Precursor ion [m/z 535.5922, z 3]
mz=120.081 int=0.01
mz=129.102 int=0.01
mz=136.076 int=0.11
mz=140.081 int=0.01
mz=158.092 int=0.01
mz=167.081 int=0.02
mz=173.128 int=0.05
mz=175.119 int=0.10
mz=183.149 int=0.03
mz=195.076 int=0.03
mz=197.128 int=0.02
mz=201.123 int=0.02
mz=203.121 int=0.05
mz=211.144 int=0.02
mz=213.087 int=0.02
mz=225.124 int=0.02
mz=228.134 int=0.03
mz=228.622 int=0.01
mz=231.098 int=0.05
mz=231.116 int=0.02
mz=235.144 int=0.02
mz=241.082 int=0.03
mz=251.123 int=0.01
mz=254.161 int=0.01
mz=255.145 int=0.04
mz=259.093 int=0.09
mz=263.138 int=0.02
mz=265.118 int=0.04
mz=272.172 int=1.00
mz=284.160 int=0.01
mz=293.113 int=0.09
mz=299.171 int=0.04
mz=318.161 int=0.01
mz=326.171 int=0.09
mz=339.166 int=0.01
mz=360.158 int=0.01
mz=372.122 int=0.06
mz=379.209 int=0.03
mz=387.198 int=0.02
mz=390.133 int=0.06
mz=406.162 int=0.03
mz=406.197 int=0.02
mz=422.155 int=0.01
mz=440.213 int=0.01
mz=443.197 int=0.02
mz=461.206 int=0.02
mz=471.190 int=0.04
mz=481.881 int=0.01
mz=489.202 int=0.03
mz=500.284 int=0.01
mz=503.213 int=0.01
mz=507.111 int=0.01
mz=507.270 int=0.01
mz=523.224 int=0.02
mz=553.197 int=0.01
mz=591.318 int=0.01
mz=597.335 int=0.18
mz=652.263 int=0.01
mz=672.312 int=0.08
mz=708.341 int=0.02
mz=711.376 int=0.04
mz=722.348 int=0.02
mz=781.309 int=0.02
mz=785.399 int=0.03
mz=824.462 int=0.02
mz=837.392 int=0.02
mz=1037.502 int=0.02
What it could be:
1. EEMVYELNPLDPR 0.99
Molecular formula: C70H109N17O24S | Calculated monoisotopic mass: 1603.7552 Da | Bonds covered: 11 of 12 | Observed mass: 1603.755 Da | Stretches of unproven order: none
Assignments: y1 = 175.119, y2 = 272.172, y3 = 387.198, y4 = 500.284, y5 = 597.335, y5²⁺ = 299.171, y6 = 711.376, y7 = 824.462, b2 = 259.093, b3 = 390.133, b4 = 489.202, b5 = 652.263, b6 = 781.309, y1-NH3 = 158.092, y2-H2O = 254.161, y2-NH3 = 255.145, b2-H2O = 241.082, b3-H2O = 372.122, b4-H2O = 471.190, a2 = 231.098, a4 = 461.206, internal-PL-CO = 183.149, internal-MV-CO = 203.121, internal-PL = 211.144, internal-DP = 213.087, internal-LN = 228.134, internal-MV = 231.116, internal-VY-CO = 235.144, internal-VY = 263.138, internal-YE-CO = 265.118, internal-YE = 293.113, internal-PLD = 326.171, internal-EMV = 360.158, internal-YEL = 406.197, internal-NPLD = 440.213, internal-EMVY = 523.224, immonium Y = 136.076
Another precursor seems to contribute: MRPATDILTVTVENSQGFR, charge 4, m/z 534.53; its peaks: y3 = 379.209, y4 = 507.270, b6 = 672.312, y6 = 708.341, b7 = 785.399, y9 = 1037.502

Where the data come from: Cleaved with trypsin. Measurements were performed with Q Exactive as the instrument.